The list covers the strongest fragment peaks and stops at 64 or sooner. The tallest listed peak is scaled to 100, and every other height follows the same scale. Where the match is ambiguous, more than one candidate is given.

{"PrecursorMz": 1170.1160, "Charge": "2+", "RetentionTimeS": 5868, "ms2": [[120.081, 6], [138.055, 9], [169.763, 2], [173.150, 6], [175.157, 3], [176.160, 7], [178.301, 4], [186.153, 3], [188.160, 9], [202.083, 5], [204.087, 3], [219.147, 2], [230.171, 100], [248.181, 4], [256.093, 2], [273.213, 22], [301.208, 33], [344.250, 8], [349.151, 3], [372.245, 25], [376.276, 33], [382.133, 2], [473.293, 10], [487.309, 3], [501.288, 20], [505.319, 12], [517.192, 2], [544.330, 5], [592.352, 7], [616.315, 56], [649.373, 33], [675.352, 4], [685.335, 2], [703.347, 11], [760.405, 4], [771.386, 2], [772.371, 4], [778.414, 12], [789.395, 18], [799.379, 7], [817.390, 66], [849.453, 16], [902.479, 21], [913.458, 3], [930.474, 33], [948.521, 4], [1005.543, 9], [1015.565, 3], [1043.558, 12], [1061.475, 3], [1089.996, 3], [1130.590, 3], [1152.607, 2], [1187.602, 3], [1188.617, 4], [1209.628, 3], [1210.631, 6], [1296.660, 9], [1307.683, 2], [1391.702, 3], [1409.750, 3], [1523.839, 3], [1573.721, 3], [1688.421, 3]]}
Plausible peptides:
- [TMT6plex]-AAEDSNLISGFGVAEGSEK[TMT6plex], probability 0.99
Chemical formula: C95[13C]8H165N23[15N]2O36 | Calculated mass: 2338.2058 Da | Matched intensity: 86% | Bonds covered: 18 of 18 | Species: Mus musculus | Neutral mass: 2338.217 Da
Peak labels: 376.276: y1+ +K[TMT6plex] | 505.319: y2+ +E | 592.352: y3+ +S | 649.373: y4+ +G | 778.414: y5+ +E | 849.453: y6+ +A | 948.521: y7+ +V | 1005.543: y8+ +G | 1152.607: y9+ +F | 1209.628: y10+ +G | 1296.660: y11+ +S | 1409.750: y12+ +I | 301.208: b1+ +[TMT6plex]-A | 372.245: b2+ +A | 501.288: b3+ +E | 616.315: b4+ +D | 703.347: b5+ +S | 817.390: b6+ +N | 930.474: b7+ +L | 1043.558: b8+ +I | 1130.590: b9+ +S | 1187.602: b10+ +G | 1391.702: b12+ +FG | 487.309: y2-H2O+ | 760.405: y5-H2O+ | 685.335: b5-H2O+ | 799.379: b6-H2O+ | 273.213: a1+ | 344.250: a2+ | 473.293: a3+ | 675.352: a5+ | 789.395: a6+ | 902.479: a7+ | 1015.565: a8+ | 202.083: internal SN | 349.151: internal SGFG | 120.081: imm F | 230.171: whole tag

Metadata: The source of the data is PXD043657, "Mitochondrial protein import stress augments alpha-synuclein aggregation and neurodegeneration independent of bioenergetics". Source organism: Mus musculus. Experimental condition: material: spinal cord, Triton X-100 insoluble fraction; extract: 0.5% Triton X-100 insoluble fraction. The sample was digested using trypsin. Note that the instrument was Orbitrap Fusion Lumos.